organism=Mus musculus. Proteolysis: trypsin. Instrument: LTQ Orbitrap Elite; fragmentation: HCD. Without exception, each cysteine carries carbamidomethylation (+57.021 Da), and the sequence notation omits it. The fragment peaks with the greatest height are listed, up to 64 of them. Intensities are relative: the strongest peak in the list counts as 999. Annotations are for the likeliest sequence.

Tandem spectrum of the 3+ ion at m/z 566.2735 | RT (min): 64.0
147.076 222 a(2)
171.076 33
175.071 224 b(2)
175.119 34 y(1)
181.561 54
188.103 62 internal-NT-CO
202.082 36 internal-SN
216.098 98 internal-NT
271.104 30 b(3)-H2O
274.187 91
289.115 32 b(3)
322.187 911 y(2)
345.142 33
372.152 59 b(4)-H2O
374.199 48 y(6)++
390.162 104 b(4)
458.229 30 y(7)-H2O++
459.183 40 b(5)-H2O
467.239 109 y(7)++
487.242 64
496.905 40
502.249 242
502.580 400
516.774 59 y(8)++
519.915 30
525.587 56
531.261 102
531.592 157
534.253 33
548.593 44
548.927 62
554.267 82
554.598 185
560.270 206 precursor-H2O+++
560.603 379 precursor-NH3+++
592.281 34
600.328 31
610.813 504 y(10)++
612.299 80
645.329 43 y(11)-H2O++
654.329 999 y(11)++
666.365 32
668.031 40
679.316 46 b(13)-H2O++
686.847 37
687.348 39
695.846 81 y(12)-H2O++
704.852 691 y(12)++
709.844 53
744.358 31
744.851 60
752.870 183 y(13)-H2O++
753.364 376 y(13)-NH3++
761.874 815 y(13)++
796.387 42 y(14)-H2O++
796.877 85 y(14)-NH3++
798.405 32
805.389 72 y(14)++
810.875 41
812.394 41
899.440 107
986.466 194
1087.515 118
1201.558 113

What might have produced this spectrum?
SSNTSSTVWGRPDFR
Match probability: 0.99

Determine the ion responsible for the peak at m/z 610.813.
The signal at m/z 610.813 is annotated y(10)++: the last 10 residues (STVWGRPDFR), charge 2+.

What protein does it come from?
Cis-aconitate decarboxylase (Acod1, P54987), residues 61 to 75.

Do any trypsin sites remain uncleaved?
Missed cleavages: none.